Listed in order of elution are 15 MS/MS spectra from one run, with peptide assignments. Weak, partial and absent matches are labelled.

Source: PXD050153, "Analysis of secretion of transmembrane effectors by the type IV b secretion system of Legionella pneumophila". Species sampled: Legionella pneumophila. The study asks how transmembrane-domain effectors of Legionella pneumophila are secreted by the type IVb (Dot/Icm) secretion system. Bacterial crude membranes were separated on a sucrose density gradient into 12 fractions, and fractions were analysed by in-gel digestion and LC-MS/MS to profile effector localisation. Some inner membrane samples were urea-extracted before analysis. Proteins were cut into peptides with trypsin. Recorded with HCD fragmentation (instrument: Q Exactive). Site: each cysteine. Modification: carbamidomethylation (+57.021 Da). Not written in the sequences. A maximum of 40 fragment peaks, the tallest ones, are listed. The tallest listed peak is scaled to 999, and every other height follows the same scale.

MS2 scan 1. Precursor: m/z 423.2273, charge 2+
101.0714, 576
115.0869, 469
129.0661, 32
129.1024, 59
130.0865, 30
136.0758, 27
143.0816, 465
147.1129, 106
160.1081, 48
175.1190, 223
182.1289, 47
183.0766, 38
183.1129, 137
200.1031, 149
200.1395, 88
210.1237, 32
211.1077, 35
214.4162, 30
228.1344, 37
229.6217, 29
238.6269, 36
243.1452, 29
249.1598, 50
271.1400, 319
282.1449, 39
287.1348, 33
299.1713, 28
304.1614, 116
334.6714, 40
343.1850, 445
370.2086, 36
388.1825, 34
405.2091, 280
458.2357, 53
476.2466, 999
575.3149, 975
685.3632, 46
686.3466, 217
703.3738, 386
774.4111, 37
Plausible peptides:
1) AAQVATER, 0.99
Mods: none
Elemental formula: C34H60N12O13
Calculated mass: 844.4403 Da
Precursor error: -0.3 ppm
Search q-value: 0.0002
Species: Legionella pneumophila
Observed mass: 844.440 Da
Cleavage: one end was not made by the enzyme
Stretches of unproven order: none
Marked peaks:
y1: 175.1190
y2: 304.1614
y3: 405.2091
y4: 476.2466
y4^2: 238.6269
y5: 575.3149
y6: 703.3738
y7: 774.4111
b2: 143.0816
b3: 271.1400
b4: 370.2086
y2-17: 287.1348
y3-17: 388.1825
y4-18: 458.2357
y4-18^2: 229.6217
y6-18: 685.3632
y6-17: 686.3466
y6-18^2: 343.1850
a2: 115.0869
a3: 243.1452
int AQ: 200.1031
int QV-28: 200.1395
int QV: 228.1344
int AQV: 299.1713
immonium Q: 101.0714

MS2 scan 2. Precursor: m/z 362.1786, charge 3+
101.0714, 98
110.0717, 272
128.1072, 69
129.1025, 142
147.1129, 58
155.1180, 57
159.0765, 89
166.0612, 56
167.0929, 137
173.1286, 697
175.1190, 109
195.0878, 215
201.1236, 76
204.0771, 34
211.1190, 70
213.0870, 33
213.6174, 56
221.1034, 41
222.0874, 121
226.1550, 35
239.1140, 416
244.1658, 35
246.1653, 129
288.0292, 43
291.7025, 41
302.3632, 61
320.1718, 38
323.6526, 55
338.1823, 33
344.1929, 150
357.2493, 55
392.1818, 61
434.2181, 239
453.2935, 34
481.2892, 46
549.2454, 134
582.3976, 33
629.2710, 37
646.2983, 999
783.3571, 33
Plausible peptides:
1) TVTHPDMQR, 0.99
Mods: none
Elemental formula: C44H73N15O15S
Calculated mass: 1083.5131 Da
Precursor error: +0.8 ppm
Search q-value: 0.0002
Observed mass: 1083.514 Da
Cleavage: one end was not made by the enzyme
Stretches of unproven order: T1-V2, M7-Q8
Marked peaks:
y1: 175.1190
y3: 434.2181
y4: 549.2454
y5: 646.2983
y5^2: 323.6526
y6: 783.3571
y6^2: 392.1818
b2: 201.1236
y5-17: 629.2710
a2: 173.1286
int TH-28: 211.1190
int PD: 213.0870
int TH-18: 221.1034
int TH: 239.1140
int VTH-18: 320.1718
int VTH: 338.1823
immonium Q: 101.0714
immonium H: 110.0717

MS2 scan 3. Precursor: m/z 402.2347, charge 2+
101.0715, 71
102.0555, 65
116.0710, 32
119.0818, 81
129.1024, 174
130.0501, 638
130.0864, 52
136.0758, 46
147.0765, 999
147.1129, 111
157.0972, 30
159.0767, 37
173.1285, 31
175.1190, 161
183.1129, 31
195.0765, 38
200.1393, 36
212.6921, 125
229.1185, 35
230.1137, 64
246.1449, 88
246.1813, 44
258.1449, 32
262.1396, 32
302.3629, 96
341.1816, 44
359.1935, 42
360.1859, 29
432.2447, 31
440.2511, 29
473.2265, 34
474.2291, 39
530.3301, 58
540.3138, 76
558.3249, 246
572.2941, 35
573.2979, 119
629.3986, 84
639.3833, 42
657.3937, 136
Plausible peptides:
1) KASISAVQ, 0.55
Observed mass: 802.455 Da
Marked peaks:
y1: 147.0765
y2: 246.1449
b2: 200.1393
b6: 558.3249
b7: 657.3937
y1-17: 130.0501
y2-17: 229.1185
b2-17: 183.1129
b6-18: 540.3138
b7-18: 639.3833
a6: 530.3301
a7: 629.3986
int AS: 159.0767
int SAV: 258.1449
int ASIS: 359.1935
immonium Q: 101.0715

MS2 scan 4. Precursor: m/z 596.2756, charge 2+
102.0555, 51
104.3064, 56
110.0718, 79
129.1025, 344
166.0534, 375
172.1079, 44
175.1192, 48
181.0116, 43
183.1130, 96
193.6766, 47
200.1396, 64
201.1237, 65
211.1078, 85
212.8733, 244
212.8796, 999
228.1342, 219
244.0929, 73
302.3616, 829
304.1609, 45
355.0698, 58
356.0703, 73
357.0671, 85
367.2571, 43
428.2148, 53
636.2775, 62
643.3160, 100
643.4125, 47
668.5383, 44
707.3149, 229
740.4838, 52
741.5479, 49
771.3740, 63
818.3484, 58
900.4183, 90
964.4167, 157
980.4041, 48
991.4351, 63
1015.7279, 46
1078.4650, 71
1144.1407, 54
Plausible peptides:
1) INEQANAM(ox)Q(deam)R, 0.90
2) INEQAN(deam)AM(ox)QR, 0.05
Mods: oxidation on M8 and deamidation on Q9
Elemental formula: C46H78N16O19S
Calculated mass: 1190.5350 Da
Precursor error: +1.4 ppm
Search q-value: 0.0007
Observed mass: 1190.537 Da
Stretches of unproven order: E3-Q4, N6-M8
Marked peaks under the best match:
y1: 175.1192
y2: 304.1609
y5: 636.2775
y6: 707.3149
y8: 964.4167
y9: 1078.4650
b2: 228.1342
y6-64: 643.3160
y7-64: 771.3740
y7-17: 818.3484
y8-64: 900.4183
b2-17: 211.1078
a2: 200.1396
immonium E: 102.0555

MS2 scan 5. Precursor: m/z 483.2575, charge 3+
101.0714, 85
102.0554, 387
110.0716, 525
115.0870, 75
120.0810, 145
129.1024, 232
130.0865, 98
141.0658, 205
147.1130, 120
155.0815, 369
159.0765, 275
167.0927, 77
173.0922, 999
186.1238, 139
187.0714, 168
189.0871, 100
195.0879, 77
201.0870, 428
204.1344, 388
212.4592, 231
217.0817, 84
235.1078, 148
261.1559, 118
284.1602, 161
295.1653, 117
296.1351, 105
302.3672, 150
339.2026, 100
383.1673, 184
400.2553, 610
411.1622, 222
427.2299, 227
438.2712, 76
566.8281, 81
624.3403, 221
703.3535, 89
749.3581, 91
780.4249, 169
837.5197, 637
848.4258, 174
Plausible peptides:
1) AEN(deam)TGHPIQVPVGK, 0.90
Mods: deamidation on N3
Elemental formula: C63H102N18O21
Calculated mass: 1446.7467 Da
Precursor error: +2.7 ppm
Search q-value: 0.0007
Species: Legionella pneumophila
Observed mass: 1446.751 Da
Stretches of unproven order: A1-E2, T4-H6, P7-V10, P11-V12
Marked peaks:
y1: 147.1130
y2: 204.1344
y4: 400.2553
y8: 837.5197
y11^2: 566.8281
y12^2: 624.3403
b2: 201.0870
y1-18: 129.1024
y1-17: 130.0865
y2-18: 186.1238
a2: 173.0922
int TG-18: 141.0658
int TG: 159.0765
int GH-28: 167.0927
int N(deam)T-28: 189.0871
int GH: 195.0879
int N(deam)T: 217.0817
int TGH: 296.1351
int PIQ: 339.2026
int N(deam)TGH: 411.1622
int PIQV: 438.2712
immonium Q: 101.0714
immonium E: 102.0554
immonium H: 110.0716

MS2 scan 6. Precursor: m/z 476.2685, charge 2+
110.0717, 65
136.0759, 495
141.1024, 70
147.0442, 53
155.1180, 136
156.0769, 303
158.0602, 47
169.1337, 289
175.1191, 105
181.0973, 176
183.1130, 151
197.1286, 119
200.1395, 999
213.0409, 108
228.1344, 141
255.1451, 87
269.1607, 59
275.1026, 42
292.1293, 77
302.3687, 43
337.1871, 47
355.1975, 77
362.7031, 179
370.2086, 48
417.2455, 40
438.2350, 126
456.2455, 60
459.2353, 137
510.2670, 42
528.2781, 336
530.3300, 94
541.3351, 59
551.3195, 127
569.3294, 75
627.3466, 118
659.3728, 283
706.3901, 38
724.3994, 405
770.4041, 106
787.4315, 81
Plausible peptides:
1) NIPVGTTIH, 0.99
Mods: none
Elemental formula: C42H70N12O13
Calculated mass: 950.5185 Da
Precursor error: +4.1 ppm
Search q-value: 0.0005
Species: Legionella pneumophila
Observed mass: 950.522 Da
Cleavage: one end was not made by the enzyme
Stretches of unproven order: N1-I2, G5-T6
Marked peaks:
y1: 156.0769
y2: 269.1607
y3: 370.2086
y5: 528.2781
y6: 627.3466
y7: 724.3994
y7^2: 362.7031
b2: 228.1344
y5-18: 510.2670
y7-18: 706.3901
a2: 200.1395
int PV-28: 169.1337
int PV: 197.1286
int PVGT: 355.1975
int PVGTT: 456.2455
int PVGTTI: 569.3294
immonium H: 110.0717

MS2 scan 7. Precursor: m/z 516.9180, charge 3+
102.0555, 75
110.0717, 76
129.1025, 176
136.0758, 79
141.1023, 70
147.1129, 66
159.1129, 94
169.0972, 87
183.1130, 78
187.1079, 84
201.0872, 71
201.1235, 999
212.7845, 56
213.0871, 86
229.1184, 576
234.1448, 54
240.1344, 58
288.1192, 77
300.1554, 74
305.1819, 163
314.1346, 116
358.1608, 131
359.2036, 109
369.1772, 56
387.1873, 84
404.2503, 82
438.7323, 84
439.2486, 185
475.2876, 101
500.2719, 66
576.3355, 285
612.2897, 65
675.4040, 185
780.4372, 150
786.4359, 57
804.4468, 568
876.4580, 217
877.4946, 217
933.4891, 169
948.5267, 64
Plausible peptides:
1) DLPDTMPQ(deam)YKPSR, 0.40
Observed mass: 1547.732 Da
Marked peaks:
y3: 359.2036
y7: 876.4580
y7^2: 438.7323
y10^2: 612.2897
b2: 229.1184
a2: 201.1235
int PDT: 314.1346
immonium Y: 136.0758

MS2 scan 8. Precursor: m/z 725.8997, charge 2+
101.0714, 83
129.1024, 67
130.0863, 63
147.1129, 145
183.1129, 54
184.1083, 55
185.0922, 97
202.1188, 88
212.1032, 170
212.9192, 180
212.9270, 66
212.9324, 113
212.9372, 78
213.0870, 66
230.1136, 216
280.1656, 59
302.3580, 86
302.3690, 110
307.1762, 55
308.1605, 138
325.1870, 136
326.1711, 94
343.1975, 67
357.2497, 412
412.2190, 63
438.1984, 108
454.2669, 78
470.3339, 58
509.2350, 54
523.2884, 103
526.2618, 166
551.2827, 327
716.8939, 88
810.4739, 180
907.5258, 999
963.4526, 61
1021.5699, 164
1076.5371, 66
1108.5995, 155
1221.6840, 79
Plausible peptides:
1) QTLSNPPQ(deam)NIPIK, 0.50
2) QTLSNPPQN(deam)IPIK, 0.45
Observed mass: 1449.785 Da
Marked peaks under the best match:
y1: 147.1129
y3: 357.2497
y4: 470.3339
y7: 810.4739
y8: 907.5258
y8^2: 454.2669
y9: 1021.5699
y10: 1108.5995
y11: 1221.6840
b2: 230.1136
b3: 343.1975
y1-18: 129.1024
y1-17: 130.0863
b2-18: 212.1032
b2-17: 213.0870
b3-18: 325.1870
b3-17: 326.1711
b4-18: 412.2190
b5-18: 526.2618
b9-18: 963.4526
b10-18: 1076.5371
a1: 101.0714
a2: 202.1188
prec-18^2: 716.8939
int NPPQ(deam): 438.1984
int PPQ(deam)NI: 551.2827

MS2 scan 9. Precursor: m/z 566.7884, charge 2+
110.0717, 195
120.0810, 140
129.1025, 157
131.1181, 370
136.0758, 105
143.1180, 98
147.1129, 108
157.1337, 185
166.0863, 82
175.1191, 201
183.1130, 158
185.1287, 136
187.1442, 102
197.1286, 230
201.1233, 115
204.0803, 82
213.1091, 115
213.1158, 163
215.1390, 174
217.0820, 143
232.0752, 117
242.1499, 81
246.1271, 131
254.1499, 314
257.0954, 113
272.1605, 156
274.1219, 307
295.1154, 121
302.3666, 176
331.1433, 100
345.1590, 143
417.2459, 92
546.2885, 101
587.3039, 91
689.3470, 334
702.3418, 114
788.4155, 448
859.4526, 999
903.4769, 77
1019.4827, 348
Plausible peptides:
1) ICAVE(me)ELER, 0.85
Mods: methylation on E5
Elemental formula: C47H81N13O17S
Calculated mass: 1131.5594 Da
Precursor error: +2.5 ppm
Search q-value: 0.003
Observed mass: 1131.562 Da
Stretches of unproven order: L7-E8
Marked peaks:
y1: 175.1191
y3: 417.2459
y4: 546.2885
y5: 689.3470
y6: 788.4155
y7: 859.4526
y8: 1019.4827
b2: 274.1219
b3: 345.1590
a2: 246.1271
int CA-28: 204.0803
int CA: 232.0752
int CAV: 331.1433

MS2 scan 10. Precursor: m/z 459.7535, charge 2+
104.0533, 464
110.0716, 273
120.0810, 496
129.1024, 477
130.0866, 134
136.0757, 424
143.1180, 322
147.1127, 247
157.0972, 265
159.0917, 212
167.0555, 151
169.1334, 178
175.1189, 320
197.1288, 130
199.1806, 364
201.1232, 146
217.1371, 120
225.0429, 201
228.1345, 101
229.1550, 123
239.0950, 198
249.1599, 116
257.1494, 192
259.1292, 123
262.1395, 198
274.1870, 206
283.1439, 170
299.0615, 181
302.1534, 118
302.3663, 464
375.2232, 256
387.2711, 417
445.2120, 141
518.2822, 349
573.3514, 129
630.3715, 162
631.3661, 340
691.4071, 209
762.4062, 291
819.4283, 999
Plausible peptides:
1) VGMIE(me)LDK, 0.90
Mods: methylation on E5
Elemental formula: C40H71N9O13S
Calculated mass: 917.4892 Da
Precursor error: +3.5 ppm
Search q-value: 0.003
Species: Legionella pneumophila
Observed mass: 917.492 Da
Stretches of unproven order: none
Marked peaks:
y1: 147.1127
y2: 262.1395
y3: 375.2232
y4: 518.2822
y5: 631.3661
y6: 762.4062
y7: 819.4283
b2: 157.0972
y1-17: 130.0866
a2: 129.1024
int GMI: 302.1534
int GMIE(me): 445.2120
immonium M: 104.0533

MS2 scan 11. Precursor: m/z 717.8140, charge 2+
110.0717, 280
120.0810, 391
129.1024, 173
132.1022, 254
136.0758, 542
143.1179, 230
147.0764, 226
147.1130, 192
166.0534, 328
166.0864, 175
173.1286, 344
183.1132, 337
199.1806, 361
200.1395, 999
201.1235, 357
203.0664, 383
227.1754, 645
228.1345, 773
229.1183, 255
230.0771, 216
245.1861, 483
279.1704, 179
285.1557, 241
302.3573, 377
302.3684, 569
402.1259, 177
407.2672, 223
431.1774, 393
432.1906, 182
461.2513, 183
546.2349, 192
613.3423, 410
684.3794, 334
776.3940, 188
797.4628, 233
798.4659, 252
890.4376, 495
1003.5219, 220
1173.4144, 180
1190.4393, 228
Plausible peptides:
1) GDNDDQNM(ox)GINIL, 0.75
Observed mass: 1433.613 Da
Marked peaks:
y1: 132.1022
y2: 245.1861
b4: 402.1259
b11: 1190.4393
y2-18: 227.1754
b11-17: 1173.4144

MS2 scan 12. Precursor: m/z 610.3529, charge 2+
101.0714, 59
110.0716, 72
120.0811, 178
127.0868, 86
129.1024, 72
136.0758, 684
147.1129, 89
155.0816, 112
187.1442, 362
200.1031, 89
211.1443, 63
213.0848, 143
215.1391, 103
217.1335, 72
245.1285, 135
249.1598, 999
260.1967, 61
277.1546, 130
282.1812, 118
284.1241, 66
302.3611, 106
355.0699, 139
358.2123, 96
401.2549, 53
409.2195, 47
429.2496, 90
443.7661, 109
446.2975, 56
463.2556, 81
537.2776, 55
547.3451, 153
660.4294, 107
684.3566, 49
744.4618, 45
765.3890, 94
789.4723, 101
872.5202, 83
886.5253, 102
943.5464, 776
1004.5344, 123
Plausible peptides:
1) YIGPEITSVLK, 0.99
Mods: none
Elemental formula: C57H94N12O17
Calculated mass: 1218.6860 Da
Precursor error: +4.3 ppm
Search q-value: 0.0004
Species: Legionella pneumophila
Observed mass: 1218.691 Da
Cleavage: one end was not made by the enzyme
Stretches of unproven order: Y1-I2, S8-V9
Marked peaks:
y1: 147.1129
y2: 260.1967
y4: 446.2975
y5: 547.3451
y6: 660.4294
y7: 789.4723
y8: 886.5253
y8^2: 443.7661
y9: 943.5464
b2: 277.1546
y1-18: 129.1024
a2: 249.1598
int GP-28: 127.0868
int GP: 155.0816
int IT-28: 187.1442
int IT: 215.1391
int GPE: 284.1241
immonium Y: 136.0758

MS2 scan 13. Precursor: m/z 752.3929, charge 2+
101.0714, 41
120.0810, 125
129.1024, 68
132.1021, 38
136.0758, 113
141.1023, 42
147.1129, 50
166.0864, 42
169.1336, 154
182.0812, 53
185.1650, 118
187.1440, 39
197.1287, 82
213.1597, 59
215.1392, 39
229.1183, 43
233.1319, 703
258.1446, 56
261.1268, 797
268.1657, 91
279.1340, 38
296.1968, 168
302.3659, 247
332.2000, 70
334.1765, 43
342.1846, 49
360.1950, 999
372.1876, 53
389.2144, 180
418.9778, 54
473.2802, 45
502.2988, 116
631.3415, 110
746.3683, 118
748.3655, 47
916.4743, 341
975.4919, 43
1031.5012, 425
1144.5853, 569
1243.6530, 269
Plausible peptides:
1) M(ox)LVIDGLDELNQK, 0.99
Mods: oxidation on M1
Elemental formula: C64H110N16O23S
Calculated mass: 1502.7650 Da
Precursor error: +4.1 ppm
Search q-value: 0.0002
Observed mass: 1502.771 Da
Cleavage: one end was not made by the enzyme
Stretches of unproven order: M1-L2, G6-L7, N11-Q12
Marked peaks:
y1: 147.1129
y3: 389.2144
y4: 502.2988
y5: 631.3415
y6: 746.3683
y8: 916.4743
y9: 1031.5012
y10: 1144.5853
y11: 1243.6530
b2: 261.1268
b3: 360.1950
b4: 473.2802
y1-18: 129.1024
y2-17: 258.1446
y3-17: 372.1876
b2-64: 197.1287
b3-64: 296.1968
b3-18: 342.1846
a2: 233.1319
a3: 332.2000
int LV-28: 185.1650
int LV: 213.1597
int ID: 229.1183
immonium Q: 101.0714

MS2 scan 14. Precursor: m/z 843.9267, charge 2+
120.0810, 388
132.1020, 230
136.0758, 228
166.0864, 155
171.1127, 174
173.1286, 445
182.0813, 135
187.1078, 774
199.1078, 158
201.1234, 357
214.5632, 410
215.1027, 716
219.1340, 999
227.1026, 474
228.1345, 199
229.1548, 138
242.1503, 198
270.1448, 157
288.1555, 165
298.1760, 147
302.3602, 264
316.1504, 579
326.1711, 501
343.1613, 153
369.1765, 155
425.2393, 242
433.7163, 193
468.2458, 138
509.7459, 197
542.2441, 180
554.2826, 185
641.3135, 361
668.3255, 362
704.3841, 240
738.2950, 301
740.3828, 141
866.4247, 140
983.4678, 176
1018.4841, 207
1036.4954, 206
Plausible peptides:
1) DVTPEVVENPTSTVSL, 0.99
Mods: none
Elemental formula: C72H119N17O29
Calculated mass: 1685.8360 Da
Precursor error: +1.7 ppm
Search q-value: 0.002
Observed mass: 1685.839 Da
Cleavage: one end was not made by the enzyme
Stretches of unproven order: D1-V2, P4-E5, E8-N9, P10-V14
Marked peaks:
y1: 132.1020
y2: 219.1340
y7: 704.3841
b2: 215.1027
b3: 316.1504
b5: 542.2441
b6: 641.3135
b7: 740.3828
b9: 983.4678
y2-18: 201.1234
a2: 187.1078
a3: 288.1555
int TP-28: 171.1127
int TP: 199.1078
int PE: 227.1026
int VTP: 298.1760
int PEV: 326.1711
int VEN: 343.1613
int PEVV: 425.2393
int PEVVE: 554.2826
int PEVVEN: 668.3255

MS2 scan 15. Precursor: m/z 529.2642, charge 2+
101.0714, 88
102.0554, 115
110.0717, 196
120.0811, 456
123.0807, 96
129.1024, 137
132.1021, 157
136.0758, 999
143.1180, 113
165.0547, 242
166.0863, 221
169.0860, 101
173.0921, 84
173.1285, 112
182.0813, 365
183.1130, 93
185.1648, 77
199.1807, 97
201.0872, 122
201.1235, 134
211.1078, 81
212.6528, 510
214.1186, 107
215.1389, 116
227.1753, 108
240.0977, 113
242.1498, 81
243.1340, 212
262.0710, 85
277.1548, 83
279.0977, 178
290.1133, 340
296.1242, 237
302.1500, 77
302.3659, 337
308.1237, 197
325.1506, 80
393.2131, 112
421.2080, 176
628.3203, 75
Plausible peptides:
1) GSYLIEVNY, 0.99
Mods: none
Elemental formula: C49H72N10O16
Calculated mass: 1056.5128 Da
Precursor error: +1.0 ppm
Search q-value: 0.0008
Species: Legionella pneumophila
Observed mass: 1056.514 Da
Cleavage: one end was not made by the enzyme
Stretches of unproven order: G1-Y3, I5-V7
Marked peaks:
y1: 182.0813
y2: 296.1242
b3: 308.1237
b4: 421.2080
y2-17: 279.0977
b3-18: 290.1133
a4: 393.2131
immonium E: 102.0554
immonium Y: 136.0758